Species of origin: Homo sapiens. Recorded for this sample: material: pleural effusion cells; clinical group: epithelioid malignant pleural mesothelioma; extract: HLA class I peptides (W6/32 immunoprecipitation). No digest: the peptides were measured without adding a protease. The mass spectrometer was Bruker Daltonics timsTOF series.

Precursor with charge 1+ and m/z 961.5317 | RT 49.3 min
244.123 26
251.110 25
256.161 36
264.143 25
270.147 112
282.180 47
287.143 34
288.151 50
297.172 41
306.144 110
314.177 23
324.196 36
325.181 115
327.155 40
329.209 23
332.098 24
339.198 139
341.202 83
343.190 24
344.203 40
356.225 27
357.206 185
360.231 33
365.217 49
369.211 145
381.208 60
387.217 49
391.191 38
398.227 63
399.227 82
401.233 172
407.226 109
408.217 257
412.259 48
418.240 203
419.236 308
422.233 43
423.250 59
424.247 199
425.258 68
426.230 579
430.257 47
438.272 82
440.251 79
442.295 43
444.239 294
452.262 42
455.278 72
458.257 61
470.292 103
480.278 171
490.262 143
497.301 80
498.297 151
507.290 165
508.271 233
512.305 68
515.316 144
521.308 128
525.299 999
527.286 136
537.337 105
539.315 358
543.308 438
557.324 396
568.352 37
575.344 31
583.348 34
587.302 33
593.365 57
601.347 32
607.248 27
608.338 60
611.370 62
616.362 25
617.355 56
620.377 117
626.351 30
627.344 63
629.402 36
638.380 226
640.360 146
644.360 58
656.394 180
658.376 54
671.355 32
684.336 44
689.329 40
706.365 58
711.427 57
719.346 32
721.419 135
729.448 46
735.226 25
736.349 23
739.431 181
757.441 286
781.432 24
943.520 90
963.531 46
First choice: GVVTSVITW
Estimated confidence: 0.98
Modified residues: none; Molecular formula: C45H72N10O13; Theoretical neutral mass: 960.5280 Da; Mass error: -3.8 ppm; Bonds covered: 6 of 8; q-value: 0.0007; Order taken from the database: G1-V3
Matched peaks:
256.161 → b3
270.147 → int. VTS-H2O
288.151 → int. VTS
306.144 → y2
329.209 → a4
339.198 → b4-H2O
357.206 → b4
387.217 → int. VVTS
401.233 → int. TSVI
419.236 → y3
426.230 → b5-H2O
444.239 → b5
515.316 → a6
525.299 → b6-H2O
543.308 → b6
587.302 → y5-H2O
638.380 → b7-H2O
656.394 → b7
706.365 → y6
729.448 → a8
739.431 → b8-H2O
757.441 → b8
943.520 → precursor-H2O